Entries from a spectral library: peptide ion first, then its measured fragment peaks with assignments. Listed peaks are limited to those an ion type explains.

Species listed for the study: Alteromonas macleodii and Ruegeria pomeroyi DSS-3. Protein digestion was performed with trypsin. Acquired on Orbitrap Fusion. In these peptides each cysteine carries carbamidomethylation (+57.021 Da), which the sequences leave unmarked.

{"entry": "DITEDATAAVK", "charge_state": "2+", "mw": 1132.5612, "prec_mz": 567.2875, "peaks": [[173.092,1,"int(AT)"],[201.123,100,"a2"],[203.102,12,"int(TE-CO)"],[213.087,2,"int(TE-H2O)"],[226.118,1,"int(ATA-H2O)"],[229.118,17,"b2"],[231.097,8,"int(TE)"],[244.129,3,"int(ATA)"],[245.077,1,"int(ED)"],[246.181,6,"y2"],[270.108,2,"int(DAT-H2O)"],[288.118,1,"int(DAT)"],[312.155,4,"b3-H2O"],[315.166,2,"int(ATAA)"],[317.218,8,"y3"],[328.113,1,"int(TED-H2O)"],[330.166,3,"b3"],[346.124,5,"int(TED)"],[359.155,2,"int(DATA)"],[388.255,7,"y4"],[417.162,2,"int(TEDA)"],[489.303,5,"y5"],[558.283,1,"prec-H2O^2+"],[560.340,9,"y6"],[675.366,23,"y7"],[786.397,3,"y8-H2O"],[804.409,12,"y8"],[887.445,2,"y9-H2O"],[905.457,29,"y9"]]}
Confidence: secure, 99%

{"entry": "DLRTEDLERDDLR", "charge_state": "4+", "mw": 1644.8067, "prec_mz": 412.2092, "peaks": [[158.093,12,"y1-NH3"],[175.119,43,"y1"],[201.123,59,"a2"],[229.116,7,"b2"],[251.121,28,"y4-NH3^2+"],[271.176,4,"y2-NH3"],[288.203,100,"y2"],[337.682,7,"y5^2+"],[385.217,7,"b3"],[393.196,5,"y6-H2O^2+"],[402.204,23,"y6^2+"],[403.234,7,"y3"],[458.746,21,"y7^2+"],[473.241,28,"y11^3+"],[491.241,5,"b12^3+"],[502.222,11,"int(RTED)"],[510.933,6,"y12^3+"],[518.258,6,"y4"],[571.774,5,"y9-H2O^2+"],[615.308,11,"b5"],[622.298,8,"b10^2+"],[730.335,7,"b6"]]}
Confidence: secure, 99%

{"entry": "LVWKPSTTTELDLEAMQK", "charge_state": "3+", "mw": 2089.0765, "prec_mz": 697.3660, "peaks": [[159.091,45,"Imm-W"],[185.092,22,"int(PS)"],[185.165,100,"a2"],[201.123,27,"int(LD-CO)"],[213.087,27,"int(TE-H2O)"],[213.160,44,"b2"],[215.139,10,"int(EL-CO)"],[229.118,17,"int(LD)"],[231.097,10,"int(TE)"],[243.133,11,"int(EL)"],[257.161,18,"y2-H2O"],[258.143,29,"y2-NH3"],[260.105,10,"int(MQ)"],[275.171,23,"y2"],[315.181,28,"int(WK)"],[358.161,14,"int(ELD)"],[406.212,28,"y3"],[429.198,17,"int(DLEA)"],[477.249,40,"y4"],[589.292,23,"y10^2+"],[606.291,34,"y5"],[719.375,36,"y6"],[834.404,77,"y7"],[947.487,39,"y8"],[1076.522,12,"y9"],[1143.604,16,"b10"],[1159.563,9,"y10-H2O"],[1563.753,13,"y14"]]}
Confidence: secure, 99%

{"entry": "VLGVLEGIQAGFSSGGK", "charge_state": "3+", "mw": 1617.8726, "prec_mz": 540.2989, "peaks": [[157.097,9,"int(GV)"],[171.113,14,"int(LG)"],[185.165,78,"a2"],[187.071,8,"int(EG)"],[200.102,7,"int(QA)"],[204.134,17,"y2"],[213.160,41,"b2"],[215.139,10,"int(LE-CO)"],[243.133,23,"int(LE)"],[261.156,40,"y3"],[270.181,56,"b3"],[299.171,8,"int(GIQ)"],[300.155,31,"int(LEG)"],[341.254,19,"a4"],[348.188,49,"y4"],[369.250,18,"b4"],[383.265,10,"int(LGVL)"],[399.225,16,"int(GVLE)"],[410.701,24,"y9-H2O^2+"],[435.219,72,"y5"],[482.335,10,"b5"],[582.288,31,"y6"],[639.309,100,"y7"],[640.403,10,"a7"],[668.397,28,"b7"],[710.345,91,"y8"],[821.379,55,"y9-NH3"],[838.403,28,"y9"],[1008.511,14,"y11"]]}
Confidence: secure, 99%

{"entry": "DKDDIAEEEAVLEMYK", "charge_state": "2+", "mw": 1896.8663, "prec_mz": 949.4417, "peaks": [[226.118,69,"b2-H2O"],[227.102,23,"b2-NH3"],[243.134,15,"int(LE)"],[244.129,38,"b2"],[310.176,63,"y2"],[330.128,16,"int(AEE)"],[341.145,28,"b3-H2O"],[344.145,15,"int(DDI)"],[359.154,61,"b3"],[441.216,55,"y3"],[474.182,90,"b4"],[552.250,16,"y4-H2O"],[559.275,41,"a5"],[570.258,51,"y4"],[587.268,39,"b5"],[630.304,15,"a6"],[658.308,20,"b6"],[683.342,56,"y5"],[782.417,20,"y6"],[787.345,22,"b7"],[853.450,24,"y7"],[982.486,20,"y8"],[1111.533,38,"y9"],[1240.583,47,"y10"],[1311.614,100,"y11"],[1424.696,16,"y12"],[1654.749,19,"y14"],[1655.763,25,"y14 isotope"]]}
Confidence: secure, 99%